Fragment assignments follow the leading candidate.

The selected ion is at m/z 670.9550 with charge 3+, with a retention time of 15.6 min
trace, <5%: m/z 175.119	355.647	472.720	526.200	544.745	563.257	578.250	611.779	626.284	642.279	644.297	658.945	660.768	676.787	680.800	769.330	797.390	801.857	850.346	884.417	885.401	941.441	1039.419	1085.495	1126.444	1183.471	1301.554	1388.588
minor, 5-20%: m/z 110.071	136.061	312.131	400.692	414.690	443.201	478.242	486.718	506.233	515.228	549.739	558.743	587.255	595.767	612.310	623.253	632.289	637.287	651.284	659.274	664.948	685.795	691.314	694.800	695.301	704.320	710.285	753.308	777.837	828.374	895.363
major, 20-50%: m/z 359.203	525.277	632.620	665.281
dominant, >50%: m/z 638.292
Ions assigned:
mz,ion
638.292,prec-H3PO4+++
525.277,y5-H3PO4
665.281,prec-NH3+++
359.203,y3
651.284,b14++
664.948,prec-H2O+++
695.301,b15++ 13C
694.800,b15++
623.253,y5
612.310,y6-H3PO4
685.795,b15-H2O++
312.131,y5++
777.837,b17-H3PO4++
414.690,b8++
486.718,b10++
443.201,b9++
506.233,b5
710.285,y6
691.314,b7
558.743,b12++
704.320,y15-H3PO4++
478.242,a5
515.228,b11++
828.374,b8
110.071,Imm-H
753.308,y15++
895.363,y8
587.255,b13++
549.739,b12-H2O++
175.119,y1
797.390,y8-H3PO4
1039.419,y10
578.250,b13-H2O++
941.441,y10-H3PO4
1183.471,y12
660.768,y13++
355.647,y6++
1085.495,y12-H3PO4
611.779,y13-H3PO4++
1126.444,y11
850.346,y17++
642.279,b14-H2O++
1301.554,b14
1388.588,b15
563.257,b6
885.401,b9
526.200,y4
884.417,y9-H3PO4
Suggested sequence: (pyro)-QSLGHGQHGSGSGQSPS(ph)PSR [0.99]
PTMs: cyclisation to pyroglutamate on the N-terminus and phosphorylation on S17; Formula: C77H120N29O33P; Monoisotopic mass: 2009.8341 Da; Precursor mass error: +4.5 ppm; Intensity explained: 80%; Bond coverage: 15 of 19; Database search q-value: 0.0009; Protein: Hornerin (HRNR, Q86YZ3); Observed mass: 2009.843 Da; Order not fixed by the main ion series: Q1-L3, G4-H5, P18-S19

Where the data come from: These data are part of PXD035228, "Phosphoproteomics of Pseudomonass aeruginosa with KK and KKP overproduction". Biological source: Pseudomonas aeruginosa PAO1. Proteins were cut into peptides with trypsin. Instrument: Q Exactive HF, HCD.